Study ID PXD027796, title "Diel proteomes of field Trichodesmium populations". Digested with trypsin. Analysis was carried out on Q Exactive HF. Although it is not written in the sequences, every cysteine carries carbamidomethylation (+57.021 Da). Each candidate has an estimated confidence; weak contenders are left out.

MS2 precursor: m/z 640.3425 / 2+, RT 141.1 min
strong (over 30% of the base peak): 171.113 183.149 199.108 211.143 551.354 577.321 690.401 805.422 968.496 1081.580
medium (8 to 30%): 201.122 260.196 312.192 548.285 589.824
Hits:
#1 TPLYDLSTELK, probability 0.99
PTMs: none
Bond coverage: 7 of 10
Marked peaks: 260.196 = y2, 577.321 = y5, 690.401 = y6, 805.422 = y7, 968.496 = y8, 1081.580 = y9, 589.824 = y10++, 199.108 = b2, 312.192 = b3, 171.113 = a2, 183.149 = internal PL-CO, 201.122 = internal LS, 211.143 = internal PL